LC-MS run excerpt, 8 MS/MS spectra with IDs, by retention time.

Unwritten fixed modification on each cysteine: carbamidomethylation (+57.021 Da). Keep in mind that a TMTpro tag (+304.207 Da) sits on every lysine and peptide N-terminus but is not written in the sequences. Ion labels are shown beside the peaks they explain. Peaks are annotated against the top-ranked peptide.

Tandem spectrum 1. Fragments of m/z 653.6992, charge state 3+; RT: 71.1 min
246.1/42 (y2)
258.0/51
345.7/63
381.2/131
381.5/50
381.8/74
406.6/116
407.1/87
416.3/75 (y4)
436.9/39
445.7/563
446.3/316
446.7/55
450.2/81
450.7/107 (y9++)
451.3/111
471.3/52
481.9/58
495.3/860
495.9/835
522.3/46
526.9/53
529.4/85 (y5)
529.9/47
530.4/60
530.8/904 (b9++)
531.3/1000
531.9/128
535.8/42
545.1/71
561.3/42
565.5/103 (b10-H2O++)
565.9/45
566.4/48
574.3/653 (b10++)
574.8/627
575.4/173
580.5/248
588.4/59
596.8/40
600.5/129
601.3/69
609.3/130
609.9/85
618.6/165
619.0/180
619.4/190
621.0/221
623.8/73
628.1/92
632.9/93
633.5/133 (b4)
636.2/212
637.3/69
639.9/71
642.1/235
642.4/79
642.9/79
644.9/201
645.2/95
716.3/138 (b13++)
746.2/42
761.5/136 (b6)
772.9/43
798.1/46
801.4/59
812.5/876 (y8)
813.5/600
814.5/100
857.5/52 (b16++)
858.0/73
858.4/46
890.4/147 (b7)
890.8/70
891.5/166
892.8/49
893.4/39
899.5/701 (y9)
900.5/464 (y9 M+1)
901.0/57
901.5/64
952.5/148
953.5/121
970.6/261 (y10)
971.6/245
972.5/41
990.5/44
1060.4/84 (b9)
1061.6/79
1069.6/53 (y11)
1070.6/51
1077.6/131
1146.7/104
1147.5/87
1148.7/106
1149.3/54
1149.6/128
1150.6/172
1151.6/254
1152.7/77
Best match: SAGIGAEVASPGELGIAR
Conf.: very high, 99%
Modifications: only the fixed ones

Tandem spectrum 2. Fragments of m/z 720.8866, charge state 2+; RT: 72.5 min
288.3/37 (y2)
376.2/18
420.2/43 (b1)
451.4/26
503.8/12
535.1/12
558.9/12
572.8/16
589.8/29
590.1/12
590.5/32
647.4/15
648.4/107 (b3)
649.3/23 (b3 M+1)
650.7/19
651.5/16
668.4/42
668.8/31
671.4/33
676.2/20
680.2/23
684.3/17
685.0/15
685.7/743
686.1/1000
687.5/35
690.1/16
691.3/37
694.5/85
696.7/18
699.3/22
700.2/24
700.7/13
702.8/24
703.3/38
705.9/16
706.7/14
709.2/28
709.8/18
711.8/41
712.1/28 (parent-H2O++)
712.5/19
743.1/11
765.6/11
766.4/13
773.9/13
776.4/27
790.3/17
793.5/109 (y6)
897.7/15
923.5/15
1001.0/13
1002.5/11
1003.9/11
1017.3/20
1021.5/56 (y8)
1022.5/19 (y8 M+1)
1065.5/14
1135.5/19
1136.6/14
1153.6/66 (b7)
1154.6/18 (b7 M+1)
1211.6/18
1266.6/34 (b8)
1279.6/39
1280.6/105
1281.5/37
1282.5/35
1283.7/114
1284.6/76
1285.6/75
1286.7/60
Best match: DLDQFTEIR
Conf.: high, 90%
Modifications: only the fixed ones

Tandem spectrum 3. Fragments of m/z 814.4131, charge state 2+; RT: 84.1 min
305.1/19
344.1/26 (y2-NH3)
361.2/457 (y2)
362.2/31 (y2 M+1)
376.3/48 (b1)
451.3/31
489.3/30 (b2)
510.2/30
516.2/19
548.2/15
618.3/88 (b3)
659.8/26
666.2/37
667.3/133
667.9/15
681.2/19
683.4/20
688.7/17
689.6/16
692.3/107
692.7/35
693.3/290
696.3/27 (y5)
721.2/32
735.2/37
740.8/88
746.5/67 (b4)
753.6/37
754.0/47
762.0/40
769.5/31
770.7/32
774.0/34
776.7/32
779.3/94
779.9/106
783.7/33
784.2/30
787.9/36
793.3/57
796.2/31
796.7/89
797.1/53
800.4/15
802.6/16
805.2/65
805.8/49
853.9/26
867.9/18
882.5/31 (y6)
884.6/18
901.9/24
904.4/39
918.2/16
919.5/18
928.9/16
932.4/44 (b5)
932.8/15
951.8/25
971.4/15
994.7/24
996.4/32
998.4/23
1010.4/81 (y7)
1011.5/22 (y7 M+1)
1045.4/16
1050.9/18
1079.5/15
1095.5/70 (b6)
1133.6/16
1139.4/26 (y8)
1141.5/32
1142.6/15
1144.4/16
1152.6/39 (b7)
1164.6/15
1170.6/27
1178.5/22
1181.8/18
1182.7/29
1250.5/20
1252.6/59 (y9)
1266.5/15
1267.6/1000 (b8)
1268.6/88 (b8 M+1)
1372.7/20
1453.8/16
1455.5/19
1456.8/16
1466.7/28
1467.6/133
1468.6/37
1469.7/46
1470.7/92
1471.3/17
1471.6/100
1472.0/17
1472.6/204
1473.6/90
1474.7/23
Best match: ALEQWYGDWR
Conf.: very high, 99%
Modifications: only the fixed ones

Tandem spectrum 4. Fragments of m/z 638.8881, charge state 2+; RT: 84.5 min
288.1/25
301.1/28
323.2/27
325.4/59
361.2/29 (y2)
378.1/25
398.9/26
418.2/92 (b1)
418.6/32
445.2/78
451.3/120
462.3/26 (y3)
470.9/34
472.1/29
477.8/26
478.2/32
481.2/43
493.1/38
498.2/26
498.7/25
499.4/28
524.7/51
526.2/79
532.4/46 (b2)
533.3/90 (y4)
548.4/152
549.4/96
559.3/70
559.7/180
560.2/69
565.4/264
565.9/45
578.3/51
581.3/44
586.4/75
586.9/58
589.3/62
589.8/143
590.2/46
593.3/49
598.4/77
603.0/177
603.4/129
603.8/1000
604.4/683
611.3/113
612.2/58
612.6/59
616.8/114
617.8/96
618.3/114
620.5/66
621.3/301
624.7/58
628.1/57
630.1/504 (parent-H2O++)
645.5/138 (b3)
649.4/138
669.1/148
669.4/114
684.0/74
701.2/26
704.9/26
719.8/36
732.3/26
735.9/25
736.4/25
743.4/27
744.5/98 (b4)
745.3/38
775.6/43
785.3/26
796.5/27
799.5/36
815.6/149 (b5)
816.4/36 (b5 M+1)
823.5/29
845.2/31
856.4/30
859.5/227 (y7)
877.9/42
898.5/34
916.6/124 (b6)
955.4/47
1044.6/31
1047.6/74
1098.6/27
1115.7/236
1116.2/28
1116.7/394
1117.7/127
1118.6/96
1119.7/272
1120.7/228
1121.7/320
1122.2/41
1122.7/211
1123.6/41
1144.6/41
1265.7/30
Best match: LNLVATWR
Conf.: high, 90%
Modifications: only the fixed ones

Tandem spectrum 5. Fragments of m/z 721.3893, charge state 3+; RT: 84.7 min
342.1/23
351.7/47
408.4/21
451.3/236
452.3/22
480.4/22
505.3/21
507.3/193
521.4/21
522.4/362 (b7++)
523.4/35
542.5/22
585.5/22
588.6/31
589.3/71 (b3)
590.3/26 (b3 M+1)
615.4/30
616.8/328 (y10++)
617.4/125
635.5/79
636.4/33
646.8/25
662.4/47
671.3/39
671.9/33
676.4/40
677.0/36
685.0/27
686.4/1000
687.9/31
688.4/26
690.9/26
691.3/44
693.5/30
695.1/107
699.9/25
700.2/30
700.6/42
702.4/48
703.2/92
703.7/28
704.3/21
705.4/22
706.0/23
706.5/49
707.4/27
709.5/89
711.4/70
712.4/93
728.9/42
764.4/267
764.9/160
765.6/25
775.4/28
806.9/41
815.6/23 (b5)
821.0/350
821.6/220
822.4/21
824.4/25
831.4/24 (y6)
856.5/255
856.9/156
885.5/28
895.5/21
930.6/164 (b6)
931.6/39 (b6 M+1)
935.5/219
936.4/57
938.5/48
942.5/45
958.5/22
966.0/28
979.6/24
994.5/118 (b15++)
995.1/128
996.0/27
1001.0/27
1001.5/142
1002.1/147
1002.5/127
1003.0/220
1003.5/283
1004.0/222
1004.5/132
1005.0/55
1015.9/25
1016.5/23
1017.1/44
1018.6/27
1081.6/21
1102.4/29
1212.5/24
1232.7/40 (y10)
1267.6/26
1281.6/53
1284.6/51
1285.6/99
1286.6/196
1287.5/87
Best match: GQVLLDLCGAEEELRR
Conf.: high, 90%
Modifications: only the fixed ones

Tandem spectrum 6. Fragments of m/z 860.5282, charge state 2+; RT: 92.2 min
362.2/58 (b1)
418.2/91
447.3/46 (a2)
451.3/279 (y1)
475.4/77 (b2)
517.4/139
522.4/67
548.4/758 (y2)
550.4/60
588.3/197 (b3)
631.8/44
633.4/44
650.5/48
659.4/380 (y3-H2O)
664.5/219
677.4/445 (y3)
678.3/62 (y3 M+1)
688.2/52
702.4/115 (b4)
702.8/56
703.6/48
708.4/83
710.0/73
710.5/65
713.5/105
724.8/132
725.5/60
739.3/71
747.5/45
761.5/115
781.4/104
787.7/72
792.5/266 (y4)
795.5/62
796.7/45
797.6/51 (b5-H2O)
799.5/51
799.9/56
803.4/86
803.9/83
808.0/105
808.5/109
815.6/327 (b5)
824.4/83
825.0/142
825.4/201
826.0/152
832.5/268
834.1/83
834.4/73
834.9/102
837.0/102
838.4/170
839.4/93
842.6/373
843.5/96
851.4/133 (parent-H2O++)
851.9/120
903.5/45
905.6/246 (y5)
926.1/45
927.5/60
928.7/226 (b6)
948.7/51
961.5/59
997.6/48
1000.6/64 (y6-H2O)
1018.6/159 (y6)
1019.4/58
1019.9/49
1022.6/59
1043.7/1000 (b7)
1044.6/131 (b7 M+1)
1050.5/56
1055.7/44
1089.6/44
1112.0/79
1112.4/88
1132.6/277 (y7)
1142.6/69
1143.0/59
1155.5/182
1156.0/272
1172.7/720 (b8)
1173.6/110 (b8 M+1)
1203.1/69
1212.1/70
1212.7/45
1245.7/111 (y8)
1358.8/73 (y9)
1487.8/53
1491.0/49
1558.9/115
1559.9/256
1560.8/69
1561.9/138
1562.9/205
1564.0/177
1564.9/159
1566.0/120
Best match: GLINLLDEPK
Conf.: very high, 99%
Modifications: only the fixed ones

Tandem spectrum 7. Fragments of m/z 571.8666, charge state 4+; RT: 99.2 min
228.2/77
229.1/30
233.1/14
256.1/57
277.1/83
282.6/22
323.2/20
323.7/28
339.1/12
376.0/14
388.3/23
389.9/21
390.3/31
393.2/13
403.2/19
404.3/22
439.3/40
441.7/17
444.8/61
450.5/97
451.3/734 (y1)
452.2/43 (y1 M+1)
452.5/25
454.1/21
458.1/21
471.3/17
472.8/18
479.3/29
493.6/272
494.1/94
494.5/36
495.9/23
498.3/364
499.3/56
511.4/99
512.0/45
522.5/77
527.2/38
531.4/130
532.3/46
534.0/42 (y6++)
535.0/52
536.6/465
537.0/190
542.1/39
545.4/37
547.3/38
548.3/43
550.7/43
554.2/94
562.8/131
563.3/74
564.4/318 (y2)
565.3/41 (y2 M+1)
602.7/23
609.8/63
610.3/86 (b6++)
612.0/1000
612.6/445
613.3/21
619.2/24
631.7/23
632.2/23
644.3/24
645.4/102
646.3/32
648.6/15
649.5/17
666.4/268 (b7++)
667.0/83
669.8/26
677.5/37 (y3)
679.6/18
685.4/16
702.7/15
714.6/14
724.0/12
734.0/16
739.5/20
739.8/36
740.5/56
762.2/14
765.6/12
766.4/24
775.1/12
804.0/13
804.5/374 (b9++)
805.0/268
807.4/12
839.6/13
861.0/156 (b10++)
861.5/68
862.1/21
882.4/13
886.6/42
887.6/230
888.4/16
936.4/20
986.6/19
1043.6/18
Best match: KGLDPVIFELIK
Conf.: very high, 99%
Modifications: only the fixed ones

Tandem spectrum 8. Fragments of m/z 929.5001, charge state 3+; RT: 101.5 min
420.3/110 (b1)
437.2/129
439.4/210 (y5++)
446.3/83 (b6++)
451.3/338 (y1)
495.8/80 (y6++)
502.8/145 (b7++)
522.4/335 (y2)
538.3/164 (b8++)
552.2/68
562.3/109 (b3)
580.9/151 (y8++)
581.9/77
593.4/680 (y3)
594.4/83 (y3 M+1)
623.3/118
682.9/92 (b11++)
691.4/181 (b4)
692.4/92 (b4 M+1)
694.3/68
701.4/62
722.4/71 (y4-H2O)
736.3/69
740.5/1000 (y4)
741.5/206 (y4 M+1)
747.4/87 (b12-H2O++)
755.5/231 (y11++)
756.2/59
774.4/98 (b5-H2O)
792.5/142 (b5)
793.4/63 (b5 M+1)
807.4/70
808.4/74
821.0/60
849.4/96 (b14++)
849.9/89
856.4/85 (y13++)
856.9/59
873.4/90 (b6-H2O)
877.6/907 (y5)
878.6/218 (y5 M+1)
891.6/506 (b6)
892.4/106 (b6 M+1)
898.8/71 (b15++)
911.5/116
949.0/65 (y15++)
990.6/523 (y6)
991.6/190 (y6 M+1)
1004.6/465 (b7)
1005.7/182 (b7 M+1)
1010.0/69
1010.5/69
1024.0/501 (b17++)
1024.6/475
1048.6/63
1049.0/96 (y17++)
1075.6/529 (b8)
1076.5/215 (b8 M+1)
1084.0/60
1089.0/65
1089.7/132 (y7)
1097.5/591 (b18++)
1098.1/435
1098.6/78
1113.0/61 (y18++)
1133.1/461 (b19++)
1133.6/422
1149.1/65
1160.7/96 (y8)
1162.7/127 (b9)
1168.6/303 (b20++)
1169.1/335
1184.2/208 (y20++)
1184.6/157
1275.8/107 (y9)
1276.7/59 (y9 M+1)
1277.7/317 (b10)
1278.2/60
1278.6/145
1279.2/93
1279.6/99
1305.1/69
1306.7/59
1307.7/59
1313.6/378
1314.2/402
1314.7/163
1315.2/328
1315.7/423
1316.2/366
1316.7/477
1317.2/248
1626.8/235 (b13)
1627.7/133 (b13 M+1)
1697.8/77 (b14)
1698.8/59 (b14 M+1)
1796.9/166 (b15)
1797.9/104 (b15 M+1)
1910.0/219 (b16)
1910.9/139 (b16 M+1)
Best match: DAAETVLASDSFDAVLHFAAK
Conf.: very high, 99%
Modifications: only the fixed ones

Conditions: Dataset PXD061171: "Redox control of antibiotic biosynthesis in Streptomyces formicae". Sample source (organism): Streptomyces formicae. Biomass from SFM agar (5 days, cellophane) lysed in SDS, chloroform/methanol precipitation, trypsin digestion in SDC, TMT16plex labelling, pooled, high-pH reversed-phase fractionation, LC-MS/MS on Orbitrap Eclipse. Sample conditions: material: whole-cell biomass; medium: SFM agar; time: 5 days growth. Cleaved with trypsin. Spectra were acquired by CID fragmentation; the instrument was Orbitrap Eclipse. Low-resolution MS/MS; allow 0.5 m/z on fragment masses.